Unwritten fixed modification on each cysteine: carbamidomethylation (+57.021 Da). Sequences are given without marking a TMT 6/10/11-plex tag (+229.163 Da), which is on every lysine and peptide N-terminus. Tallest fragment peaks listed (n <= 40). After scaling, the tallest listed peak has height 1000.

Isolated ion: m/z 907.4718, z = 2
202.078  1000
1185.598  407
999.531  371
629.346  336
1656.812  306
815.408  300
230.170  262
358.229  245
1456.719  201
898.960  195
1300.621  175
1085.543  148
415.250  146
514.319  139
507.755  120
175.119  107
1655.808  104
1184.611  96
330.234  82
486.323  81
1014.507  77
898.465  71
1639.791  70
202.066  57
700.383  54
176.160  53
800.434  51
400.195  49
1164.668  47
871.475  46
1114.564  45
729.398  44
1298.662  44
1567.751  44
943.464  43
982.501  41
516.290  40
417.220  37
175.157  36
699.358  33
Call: QGVN[Deamidated]ADQAAVNVQNR
Reliability: 0.99
Modifications: deamidation on N4 | Chemical formula: C71[13C]4H125N24[15N]O27 | Calculated mass: 1812.9281 Da | Mass error: +0.5 ppm | Matched intensity: 68% | Bonds covered: 13 of 14 | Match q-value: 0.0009 | Precursor neutral mass: 1812.929 Da
Matched peaks: y1 (175.119), y3 (417.220), y4 (516.290), y6 (729.398), y7 (800.434), y8 (871.475), y9 (999.531), y10 (1114.564), y11 (1185.598), y12 (1300.621), y14 (1456.719), b1 (358.229), b2 (415.250), b3 (514.319), b4 (629.346), b5 (700.383), b6 (815.408), b7 (943.464), b8 (1014.507), b9 (1085.543), b10 (1184.611), b11 (1298.662), y3-NH3 (400.195), y9-NH3 (982.501), a1 (330.234), a3 (486.323), p-H2O^2 (898.465), p-NH3^2 (898.960), cleaved tag (230.170)

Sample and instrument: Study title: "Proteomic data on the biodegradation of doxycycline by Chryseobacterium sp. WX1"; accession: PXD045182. Sample: Chryseobacterium sp. P567. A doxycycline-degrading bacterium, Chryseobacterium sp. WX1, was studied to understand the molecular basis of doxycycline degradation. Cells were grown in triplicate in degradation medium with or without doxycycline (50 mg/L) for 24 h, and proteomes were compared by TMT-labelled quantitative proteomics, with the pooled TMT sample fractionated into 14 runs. Experimental condition: strain: WX1; material: cells; time: 24 h; medium: doxycycline degradation medium. The peptides result from digestion with trypsin. Fragmentation: HCD; instrument: Orbitrap Exploris 480.